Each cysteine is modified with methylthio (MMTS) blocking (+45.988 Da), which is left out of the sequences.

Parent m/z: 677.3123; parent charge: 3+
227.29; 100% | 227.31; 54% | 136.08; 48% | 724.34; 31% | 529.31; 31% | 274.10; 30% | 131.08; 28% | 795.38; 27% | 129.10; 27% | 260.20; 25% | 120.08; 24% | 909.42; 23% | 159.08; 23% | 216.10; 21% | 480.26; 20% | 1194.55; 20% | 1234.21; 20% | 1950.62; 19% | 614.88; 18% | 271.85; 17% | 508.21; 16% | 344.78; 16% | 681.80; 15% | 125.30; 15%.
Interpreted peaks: y2 +LK 260.20 | y6 724.34 | y7 +A 795.38 | y8 +N 909.42 | y11 +GDL 1194.55 | b2 +SA 159.08 | b3 +D 274.10 | b5 +YA 508.21 | y1-18 129.10 | a2 131.08 | internal SQ 216.10 | imm. Y 136.08
Candidates, best first:
1. SADYASQLGDLNATVCDLK - 0.90
Mods: only the fixed ones
Monoisotopic mass: 2028.9132 Da
Explained intensity: 48%
Cleavages seen: 8 of 18
Precursor neutral mass: 2028.915 Da
Residues the ladder does not order: S1-A2, Y4-A5, S6-L8, G9-L11, T14-D17, L18-K19

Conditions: Sample organism: Arabidopsis thaliana. Experimental condition: strain: Col-0; material: seedlings, 7-day-old; extract: streptavidin pull-down of biotinylated proteins, on-bead trypsin digest. Protease: trypsin. Fragmentation: HCD; instrument: Orbitrap Exploris 480.